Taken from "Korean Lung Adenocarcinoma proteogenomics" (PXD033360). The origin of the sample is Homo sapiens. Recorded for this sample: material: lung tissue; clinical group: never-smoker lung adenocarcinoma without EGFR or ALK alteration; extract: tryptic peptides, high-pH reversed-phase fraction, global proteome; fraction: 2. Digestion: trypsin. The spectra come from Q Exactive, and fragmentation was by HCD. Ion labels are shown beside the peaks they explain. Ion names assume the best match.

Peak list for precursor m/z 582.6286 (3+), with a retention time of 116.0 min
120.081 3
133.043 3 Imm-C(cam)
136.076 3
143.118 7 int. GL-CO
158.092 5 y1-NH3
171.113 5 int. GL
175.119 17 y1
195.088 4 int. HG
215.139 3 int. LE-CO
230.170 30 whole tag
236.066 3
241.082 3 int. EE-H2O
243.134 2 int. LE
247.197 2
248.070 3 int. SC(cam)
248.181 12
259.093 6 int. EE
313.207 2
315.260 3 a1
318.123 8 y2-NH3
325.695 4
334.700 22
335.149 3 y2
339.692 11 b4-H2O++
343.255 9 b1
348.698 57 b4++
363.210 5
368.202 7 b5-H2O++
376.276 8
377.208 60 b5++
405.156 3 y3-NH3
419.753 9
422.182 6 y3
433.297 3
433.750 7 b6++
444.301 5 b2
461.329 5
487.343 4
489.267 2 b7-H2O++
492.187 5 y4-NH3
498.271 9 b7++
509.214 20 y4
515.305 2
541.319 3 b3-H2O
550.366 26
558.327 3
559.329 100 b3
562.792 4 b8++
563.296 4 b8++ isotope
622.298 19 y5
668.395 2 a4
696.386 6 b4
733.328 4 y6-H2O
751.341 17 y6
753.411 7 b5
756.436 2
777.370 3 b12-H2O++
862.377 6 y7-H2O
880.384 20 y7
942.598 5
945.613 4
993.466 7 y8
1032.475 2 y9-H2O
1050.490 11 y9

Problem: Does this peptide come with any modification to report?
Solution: Yes. Modification(s): a TMT 6/10/11-plex tag on the N-terminus and carbamidomethylation on C12.

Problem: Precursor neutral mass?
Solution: First m/z − 1.00728, then × 3: 1744.864 Da.

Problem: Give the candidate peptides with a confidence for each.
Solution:
1. (tmt)-LTDHGLEEISSC(cam)R (0.99)

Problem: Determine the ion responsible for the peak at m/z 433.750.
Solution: The m/z 433.750 peak is b6++, meaning the first 6 residues (LTDHGL), charge 2+.

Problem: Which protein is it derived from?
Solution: STAM-binding protein (STAMBP, O95630), residues 379 to 391.

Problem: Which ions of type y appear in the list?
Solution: y1, y2, y3, y4, y5, y6, y7, y8 and y9.